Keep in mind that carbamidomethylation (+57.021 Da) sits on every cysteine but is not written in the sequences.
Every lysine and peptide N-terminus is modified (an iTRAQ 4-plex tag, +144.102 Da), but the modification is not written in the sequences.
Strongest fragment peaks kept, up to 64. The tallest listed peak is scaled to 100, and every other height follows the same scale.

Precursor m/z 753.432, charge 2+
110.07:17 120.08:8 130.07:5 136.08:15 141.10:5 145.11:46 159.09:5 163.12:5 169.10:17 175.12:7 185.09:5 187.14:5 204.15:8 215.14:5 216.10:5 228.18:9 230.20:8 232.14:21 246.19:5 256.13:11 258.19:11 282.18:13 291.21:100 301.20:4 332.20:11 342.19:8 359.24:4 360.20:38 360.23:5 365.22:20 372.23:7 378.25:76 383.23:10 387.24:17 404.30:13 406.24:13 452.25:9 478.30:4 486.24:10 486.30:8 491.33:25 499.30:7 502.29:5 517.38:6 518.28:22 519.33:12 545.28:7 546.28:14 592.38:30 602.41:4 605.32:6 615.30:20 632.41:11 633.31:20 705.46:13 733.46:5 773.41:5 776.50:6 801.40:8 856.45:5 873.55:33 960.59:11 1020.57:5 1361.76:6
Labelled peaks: 291.21 y1, 378.25 y2, 491.33 y3, 592.38 y4, 705.46 y5, 776.50 y6, 873.55 y7, 960.59 y8, 232.14 b1, 360.20 b2, 546.28 b3, 633.31 b4, 801.40 b6, 360.23 y2-H2O, 342.19 b2-H2O, 615.30 b4-H2O, 204.15 a1, 332.20 a2, 518.28 a3, 605.32 a4, 773.41 a6, 141.10 PA-CO internal, 169.10 PA internal, 185.09 SP internal, 187.14 LT-CO internal, 215.14 LT internal, 256.13 SPA internal, 282.18 PAL internal, 383.23 PALT internal, 159.09 imm. W, 145.11 tag ion
Peptide: SQWSPALTISK 99%
Chemical formula: C63[13C]6H112N16[15N]2O19; Theoretical neutral mass: 1504.8493 Da; Explained intensity: 68%; Backbone bonds with an ion: 10 of 10; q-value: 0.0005; Order not shown by the fragments: none

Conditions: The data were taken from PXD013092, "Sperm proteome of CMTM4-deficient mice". Material from Mus musculus was analysed. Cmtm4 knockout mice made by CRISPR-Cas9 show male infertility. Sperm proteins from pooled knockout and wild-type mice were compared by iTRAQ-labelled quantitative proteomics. Recorded for this sample: material: sperm; itraq mix: Cmtm4 knockout and wild type. The enzyme used for digestion was trypsin. Mass spectrometer used: Q Exactive.